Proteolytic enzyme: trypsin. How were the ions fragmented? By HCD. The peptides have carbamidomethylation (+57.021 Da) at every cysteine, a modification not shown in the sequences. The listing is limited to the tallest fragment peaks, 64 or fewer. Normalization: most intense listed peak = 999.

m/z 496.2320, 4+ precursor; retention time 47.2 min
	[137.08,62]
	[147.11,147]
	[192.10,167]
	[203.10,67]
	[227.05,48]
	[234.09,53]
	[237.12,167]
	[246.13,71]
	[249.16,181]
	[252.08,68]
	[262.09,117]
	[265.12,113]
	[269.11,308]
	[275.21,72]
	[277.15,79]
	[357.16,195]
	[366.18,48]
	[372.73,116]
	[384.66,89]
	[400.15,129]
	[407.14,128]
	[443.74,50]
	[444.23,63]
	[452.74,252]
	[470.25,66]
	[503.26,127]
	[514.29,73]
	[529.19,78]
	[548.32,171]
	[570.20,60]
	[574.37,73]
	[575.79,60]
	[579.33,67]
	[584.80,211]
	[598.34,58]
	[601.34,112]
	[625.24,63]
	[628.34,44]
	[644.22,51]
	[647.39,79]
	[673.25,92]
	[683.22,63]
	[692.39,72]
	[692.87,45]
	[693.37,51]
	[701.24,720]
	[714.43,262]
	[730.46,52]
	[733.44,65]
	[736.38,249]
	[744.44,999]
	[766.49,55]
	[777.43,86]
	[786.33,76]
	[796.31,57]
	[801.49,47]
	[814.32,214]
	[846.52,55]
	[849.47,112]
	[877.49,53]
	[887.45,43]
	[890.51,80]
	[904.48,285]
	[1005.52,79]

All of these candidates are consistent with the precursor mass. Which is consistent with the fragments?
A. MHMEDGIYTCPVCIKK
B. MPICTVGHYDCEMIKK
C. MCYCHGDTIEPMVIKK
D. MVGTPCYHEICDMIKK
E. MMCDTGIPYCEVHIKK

A, that is, MHMEDGIYTCPVCIKK. b and y ions matched: 17 for A, 2 for B, 2 for C, 2 for D and 2 for E.

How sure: high, 99%
Peak annotations: 147.11: y1+; 234.09: int TC-CO; 237.12: int YT-CO; 249.16: int IY-CO; 262.09: int TC; 265.12: int YT; 269.11: b2+; 275.21: y2+; 277.15: int IY; 357.16: int CPV; 372.73: y6++; 400.15: b3+; 444.23: y7-NH3++; 452.74: y7++; 470.25: int PVCI; 503.26: y8++; 529.19: b4+; 548.32: y4+; 575.79: y9-H2O++; 584.80: y9++; 598.34: int PVCIK; 644.22: b5+; 647.39: y5+; 673.25: a6+; 701.24: b6+; 744.44: y6+; 786.33: a7+; 796.31: b7-H2O+; 814.32: b7+; 887.45: y7-NH3+; 904.48: y7+; 1005.52: y8+